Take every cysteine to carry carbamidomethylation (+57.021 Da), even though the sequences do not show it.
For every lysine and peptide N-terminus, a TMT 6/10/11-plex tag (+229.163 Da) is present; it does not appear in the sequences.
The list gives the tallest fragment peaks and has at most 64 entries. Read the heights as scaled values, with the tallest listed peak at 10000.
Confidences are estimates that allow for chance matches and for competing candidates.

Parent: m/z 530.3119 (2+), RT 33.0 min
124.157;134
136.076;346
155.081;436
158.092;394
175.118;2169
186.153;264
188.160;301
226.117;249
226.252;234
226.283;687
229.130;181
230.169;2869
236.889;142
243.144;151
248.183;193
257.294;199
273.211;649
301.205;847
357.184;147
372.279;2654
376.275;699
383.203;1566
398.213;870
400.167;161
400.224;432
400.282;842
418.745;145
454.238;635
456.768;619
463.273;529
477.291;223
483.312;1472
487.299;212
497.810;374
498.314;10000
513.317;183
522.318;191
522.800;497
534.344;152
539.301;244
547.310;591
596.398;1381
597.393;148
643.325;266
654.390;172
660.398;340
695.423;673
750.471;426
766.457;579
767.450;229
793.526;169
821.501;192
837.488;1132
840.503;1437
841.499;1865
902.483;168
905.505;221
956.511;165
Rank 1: AVM[+15.9949]LPGAR
Confidence: almost certain
PTMs: oxidation on M3
Molecular formula: C43[13C]4H83N12[15N]O12S
Calculated mass: 1058.6109 Da
Matched intensity: 64%
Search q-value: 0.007
Protein match: 5'-3' exoribonuclease 2 (XRN2, Q9H0D6)
Protein positions: 768-775
Fragment assignments: {"parent-CH4SO++": 498.314, "intact tag": 230.169, "a2+": 372.279, "y1+": 175.118, "y4-NH3+": 383.203, "b3-CH4SO+": 483.312, "b4-CH4SO+": 596.398, "b1+": 301.205, "b2+": 400.282, "a1+": 273.211, "b3+": 547.310, "y4+": 400.224, "b6-CH4SO+": 750.471, "y1-NH3+": 158.092, "b4+": 660.398, "y6-NH3+": 643.325, "internal PGA": 226.117, "b7-CH4SO+": 821.501, "y5+": 513.317, "y2-NH3+": 229.130}

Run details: Organism(s): Homo sapiens. Recorded for this sample: strain: SaOS-2; material: osteosarcoma cells; tmt mix: MST4 overexpression and empty vector control, three replicates each. The digestion used trypsin. For these measurements the instrument was Orbitrap Fusion and fragmentation was done by HCD.